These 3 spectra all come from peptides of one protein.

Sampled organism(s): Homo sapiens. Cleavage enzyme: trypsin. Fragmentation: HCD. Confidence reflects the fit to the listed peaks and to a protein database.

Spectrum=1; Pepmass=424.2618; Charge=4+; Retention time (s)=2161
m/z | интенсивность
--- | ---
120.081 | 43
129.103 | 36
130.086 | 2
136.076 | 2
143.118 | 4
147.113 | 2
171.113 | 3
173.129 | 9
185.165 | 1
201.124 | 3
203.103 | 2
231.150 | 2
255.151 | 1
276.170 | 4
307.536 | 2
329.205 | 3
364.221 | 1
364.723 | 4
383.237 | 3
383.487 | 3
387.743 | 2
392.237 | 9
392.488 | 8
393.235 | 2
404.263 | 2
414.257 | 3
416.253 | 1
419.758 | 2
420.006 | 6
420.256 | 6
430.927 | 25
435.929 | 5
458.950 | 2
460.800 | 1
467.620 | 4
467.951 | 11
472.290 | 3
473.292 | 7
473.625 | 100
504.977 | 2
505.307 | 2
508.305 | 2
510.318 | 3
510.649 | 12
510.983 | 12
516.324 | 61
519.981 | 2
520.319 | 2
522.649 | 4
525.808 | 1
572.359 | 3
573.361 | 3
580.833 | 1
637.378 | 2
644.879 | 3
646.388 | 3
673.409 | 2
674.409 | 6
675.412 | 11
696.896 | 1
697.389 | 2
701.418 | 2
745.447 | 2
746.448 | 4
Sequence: FKIVRTFRIETRK (confident, 98%)
Peaks accounted for: {"y1+": 147.113, "y3+": 404.263, "y5+": 646.388, "y8++": 525.808, "y10+++": 435.929, "y11+++": 473.625, "y12+++": 516.324, "b2+": 276.170, "b10+++": 430.927, "y1-H2O+": 129.103, "y1-NH3+": 130.086, "y6-NH3++": 393.235, "y10-NH3++": 644.879, "y11-NH3++": 701.418, "b6-NH3++": 364.723, "b9-H2O++": 572.359, "b10-NH3++": 637.378, "parent-H2O++++": 419.758, "parent-NH3++++": 420.006, "F immonium": 120.081, "parent-NH3++++ iso1": 420.256}

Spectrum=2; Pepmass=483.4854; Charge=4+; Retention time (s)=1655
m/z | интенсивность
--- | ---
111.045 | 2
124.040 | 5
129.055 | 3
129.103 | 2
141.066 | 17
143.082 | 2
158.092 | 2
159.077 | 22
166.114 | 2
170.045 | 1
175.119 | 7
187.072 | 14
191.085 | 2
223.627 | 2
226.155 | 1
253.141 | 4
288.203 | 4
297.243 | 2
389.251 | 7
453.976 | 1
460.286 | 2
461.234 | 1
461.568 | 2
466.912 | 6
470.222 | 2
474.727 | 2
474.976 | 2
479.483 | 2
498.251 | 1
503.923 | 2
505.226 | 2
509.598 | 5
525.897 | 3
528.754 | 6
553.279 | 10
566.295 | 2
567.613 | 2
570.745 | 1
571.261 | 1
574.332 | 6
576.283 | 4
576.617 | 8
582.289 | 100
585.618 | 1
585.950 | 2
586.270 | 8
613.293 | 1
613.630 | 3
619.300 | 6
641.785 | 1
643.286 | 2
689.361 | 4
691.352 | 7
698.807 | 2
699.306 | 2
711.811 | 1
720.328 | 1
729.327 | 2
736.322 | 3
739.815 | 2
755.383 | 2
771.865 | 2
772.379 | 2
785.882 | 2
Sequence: GESMQPNRRADDNATIR (confident, 99%)
Peaks accounted for: {"y1+": 175.119, "y2+": 288.203, "y3+": 389.251, "y4+": 460.286, "y5+": 574.332, "y6+": 689.361, "y12+++": 466.912, "y13+++": 509.598, "y14+++": 553.279, "y15+++": 582.289, "b2+": 187.072, "b9++": 528.754, "b13++": 736.322, "b16+++": 586.270, "y1-NH3+": 158.092, "y12-NH3++": 691.352, "y13-NH3++": 755.383, "a2+": 159.077}

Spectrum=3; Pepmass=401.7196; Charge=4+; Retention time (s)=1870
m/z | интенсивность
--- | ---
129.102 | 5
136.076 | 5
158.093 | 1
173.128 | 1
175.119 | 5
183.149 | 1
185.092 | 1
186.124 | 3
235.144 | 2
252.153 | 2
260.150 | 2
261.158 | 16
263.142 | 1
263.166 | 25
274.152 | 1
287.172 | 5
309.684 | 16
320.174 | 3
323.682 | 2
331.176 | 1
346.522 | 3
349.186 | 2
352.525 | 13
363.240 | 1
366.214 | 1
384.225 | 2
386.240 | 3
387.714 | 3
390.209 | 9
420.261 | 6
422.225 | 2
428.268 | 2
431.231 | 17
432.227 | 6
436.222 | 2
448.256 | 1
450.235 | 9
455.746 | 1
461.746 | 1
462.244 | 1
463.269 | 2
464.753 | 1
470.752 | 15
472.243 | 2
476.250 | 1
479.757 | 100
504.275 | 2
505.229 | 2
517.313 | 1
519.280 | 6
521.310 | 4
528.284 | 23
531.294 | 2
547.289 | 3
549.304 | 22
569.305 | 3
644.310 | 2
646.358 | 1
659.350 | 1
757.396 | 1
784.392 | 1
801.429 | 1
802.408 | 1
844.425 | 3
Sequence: TGKYVPPSLRDGASR (confident, 99%)
Peaks accounted for: {"y1+": 175.119, "y4+": 390.209, "y6++": 331.176, "y7++": 387.714, "y8++": 431.231, "y9++": 479.757, "y9+++": 320.174, "y10++": 528.284, "y10+++": 352.525, "y12++": 659.350, "b3+": 287.172, "b4+": 450.235, "b5+": 549.304, "b6+": 646.358, "b6++": 323.682, "y1-NH3+": 158.093, "y6-NH3+": 644.310, "y7-NH3+": 757.396, "y8-NH3+": 844.425, "y8-H2O++": 422.225, "y9-H2O++": 470.752, "y10-H2O++": 519.280, "y11-NH3++": 569.305, "b4-H2O+": 432.227, "b5-H2O+": 531.294, "a5+": 521.310, "internal-PS": 185.092, "internal-GK": 186.124, "internal-GKY": 349.186, "internal-GKYV": 448.256, "Y immonium": 136.076}

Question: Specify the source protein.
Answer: Eukaryotic translation initiation factor 3 subunit G (EIF3G, O75821).

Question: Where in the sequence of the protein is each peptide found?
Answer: FKIVRTFRIETRK (79-91), TGKYVPPSLRDGASR (210-224), GESMQPNRRADDNATIR (226-242).

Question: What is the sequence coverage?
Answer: The protein has 320 residues and they cover 45 of them (14%).